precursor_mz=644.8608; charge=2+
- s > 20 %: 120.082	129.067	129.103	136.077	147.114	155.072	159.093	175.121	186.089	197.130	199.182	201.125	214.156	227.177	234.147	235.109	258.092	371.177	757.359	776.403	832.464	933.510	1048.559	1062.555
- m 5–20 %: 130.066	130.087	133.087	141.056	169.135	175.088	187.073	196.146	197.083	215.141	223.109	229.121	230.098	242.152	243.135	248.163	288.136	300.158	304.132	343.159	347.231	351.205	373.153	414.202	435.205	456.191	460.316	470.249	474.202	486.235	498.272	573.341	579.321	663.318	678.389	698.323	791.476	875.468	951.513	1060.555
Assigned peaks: 147.11 -> y1 +K, 234.15 -> y2 +S, 347.23 -> y3 +L, 460.32 -> y4 +L, 832.46 -> y7 +WGE, 933.51 -> y8 +T, 1062.56 -> y9 +E, 227.18 -> b2 +IL, 129.10 -> y1-H2O, 130.09 -> y1-NH3, 579.32 -> y10-H2O++, 199.18 -> a2, 300.16 -> GEL internal, 373.15 -> WGE internal, 474.20 -> ETWG internal, 486.24 -> WGEL internal, 159.09 -> imm. W
Sequence: ILETWGELLSK
Confidence: 99%
Runners-up: none found
PTMs: none | Molecular formula: C60H97N13O18 | Error: -0.3 ppm | Bond coverage: 7 of 10 | Taxon: Homo sapiens | Neutral mass: 1287.707 Da | Residues the ladder does not order: W5-E7

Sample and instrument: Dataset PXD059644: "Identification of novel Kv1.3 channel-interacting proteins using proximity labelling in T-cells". The sample was sourced from Homo sapiens. Proximity-labelling proteomics to find proteins interacting with the Kv1.3 potassium channel in Jurkat T cells. TurboID was fused to the N or C terminus of Kv1.3, or to a C-terminal fusion lacking the PDZ-binding motif, and stably expressed. Biotinylated proteins (streptavidin pull-down) and whole-cell proteomes were compared with untransduced control cells (n=3 per group). Sample conditions: strain: Jurkat clone E6-1; material: cells; medium: RPMI-1640 with 10% FBS. Peptides were produced with trypsin as the protease. The instrument used was Q Exactive. Charge deconvolution was applied to those fragments whose charge was readable.